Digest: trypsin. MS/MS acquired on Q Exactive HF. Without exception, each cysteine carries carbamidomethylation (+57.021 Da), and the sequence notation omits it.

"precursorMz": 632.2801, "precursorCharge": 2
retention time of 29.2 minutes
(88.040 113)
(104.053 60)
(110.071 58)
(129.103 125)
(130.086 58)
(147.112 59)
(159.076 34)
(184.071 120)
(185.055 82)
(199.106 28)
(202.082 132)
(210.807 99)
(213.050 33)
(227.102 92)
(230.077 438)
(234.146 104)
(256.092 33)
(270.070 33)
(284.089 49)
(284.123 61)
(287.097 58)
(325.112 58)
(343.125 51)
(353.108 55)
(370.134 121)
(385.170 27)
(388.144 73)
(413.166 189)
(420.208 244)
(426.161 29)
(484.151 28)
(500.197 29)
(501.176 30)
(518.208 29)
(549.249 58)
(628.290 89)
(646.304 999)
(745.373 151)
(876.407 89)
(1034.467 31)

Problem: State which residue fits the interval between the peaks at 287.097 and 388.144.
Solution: Observed difference: 101.047. Matching residue: threonine (T). Residue mass: 101.048.

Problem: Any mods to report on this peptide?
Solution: None.

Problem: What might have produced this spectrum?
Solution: NDGTMVPEGESK [confident, 99%]

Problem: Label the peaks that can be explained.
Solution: 646.304 y6, 230.077 b2, 420.208 y4, 413.166 internal-PEGE, 745.373 y7, 202.082 a2, 129.103 y1-H2O, 370.134 b4-H2O, 88.040 imm D, 234.146 y2, 227.102 internal-PE, 876.407 y8, 628.290 y6-H2O, 388.144 b4, 284.123 internal-PEG, 104.053 imm M, 147.112 y1, 549.249 y5, 130.086 y1-NH3, 287.097 b3, 159.076 internal-GT, 270.070 b3-NH3, 213.050 b2-NH3, 1034.467 y10, 501.176 b5-H2O, 500.197 internal-PEGES, 199.106 internal-PE-CO

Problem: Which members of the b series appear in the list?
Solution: b2, b3 and b4.